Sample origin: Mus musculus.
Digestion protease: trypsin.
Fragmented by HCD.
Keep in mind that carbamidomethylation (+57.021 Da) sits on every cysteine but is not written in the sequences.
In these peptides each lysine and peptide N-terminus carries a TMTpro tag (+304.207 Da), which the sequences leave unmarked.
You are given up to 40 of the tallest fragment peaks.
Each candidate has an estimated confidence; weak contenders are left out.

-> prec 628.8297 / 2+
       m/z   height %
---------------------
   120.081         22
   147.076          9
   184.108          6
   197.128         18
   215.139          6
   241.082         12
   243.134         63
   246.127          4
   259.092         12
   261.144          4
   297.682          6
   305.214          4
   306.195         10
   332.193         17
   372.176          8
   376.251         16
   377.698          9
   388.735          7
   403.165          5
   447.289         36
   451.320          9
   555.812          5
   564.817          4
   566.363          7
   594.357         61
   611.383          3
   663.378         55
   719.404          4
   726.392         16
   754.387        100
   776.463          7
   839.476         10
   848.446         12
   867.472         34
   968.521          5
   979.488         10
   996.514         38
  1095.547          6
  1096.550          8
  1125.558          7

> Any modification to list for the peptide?
No modification to report.

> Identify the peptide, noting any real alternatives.
AAFCLEEL, near certain, 99%

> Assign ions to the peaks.
- 754.387: b4
- 243.134: y2-H2O
- 594.357: b3
- 996.514: b6
- 447.289: b2
- 867.472: b5
- 120.081: immonium F
- 726.392: a4
- 376.251: b1
- 259.092: int EE
- 241.082: int EE-H2O
- 839.476: a5
- 372.176: y3-H2O
- 1125.558: b7
- 566.363: a3
- 968.521: a6
- 403.165: int CLE
- 261.144: y2
- 305.214: intact tag

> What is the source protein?
ER membrane protein complex subunit 2 (Emc2, Q9CRD2), residues 174 to 181.

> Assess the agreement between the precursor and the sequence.
Against the calculated m/z of 628.8294, the error is +0.4 ppm.

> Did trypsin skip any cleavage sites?
Zero missed sites.

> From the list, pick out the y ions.
y2.